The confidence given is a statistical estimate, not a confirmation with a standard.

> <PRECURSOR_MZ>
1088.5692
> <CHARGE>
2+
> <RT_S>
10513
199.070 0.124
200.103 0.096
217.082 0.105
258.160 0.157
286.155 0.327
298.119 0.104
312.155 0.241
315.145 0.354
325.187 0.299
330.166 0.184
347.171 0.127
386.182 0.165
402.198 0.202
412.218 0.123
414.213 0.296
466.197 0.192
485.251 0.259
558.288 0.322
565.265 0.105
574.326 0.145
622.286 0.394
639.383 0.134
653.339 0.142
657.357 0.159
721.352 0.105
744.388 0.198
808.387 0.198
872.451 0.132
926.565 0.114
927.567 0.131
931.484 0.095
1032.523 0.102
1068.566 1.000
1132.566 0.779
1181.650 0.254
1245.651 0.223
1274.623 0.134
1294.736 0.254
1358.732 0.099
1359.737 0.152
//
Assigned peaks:
466.197	y4+
565.265	y5+ +V
622.286	y6+ +G
721.352	y7+ +V
808.387	y8+ +S
1132.566	y11+ +PVQ
1245.651	y12+ +L
1358.732	y13+ +L
286.155	b2+ +VW
414.213	b3+ +Q
485.251	b4+ +A
402.198	y4-CH4SO+
558.288	y6-CH4SO+
657.357	y7-CH4SO+
744.388	y8-CH4SO+
872.451	y9-CH4SO+
1068.566	y11-CH4SO+
1181.650	y12-CH4SO+
1294.736	y13-CH4SO+
258.160	a2+
325.187	internal PVQ
347.171	internal QAF
386.182	internal WQA
412.218	internal PVQS
1359.737	y13+ isotope
Best candidate: VWQAFSVLLPVQSVGVM[Oxidation]GDK
Confidence: fairly high
Modifications: oxidation on M17
Molecular formula: C100H158N24O28S
Monoisotopic mass: 2175.1398 Da
Mass error: -7.3 ppm
Bond coverage: 11 of 19
Organism: Chlorobaculum tepidum
Observed mass: 2175.124 Da

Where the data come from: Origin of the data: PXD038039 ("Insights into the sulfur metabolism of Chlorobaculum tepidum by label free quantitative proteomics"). Source organism: Chlorobaculum tepidum TLS. Protease: trypsin. The experiment used HCD for fragmentation.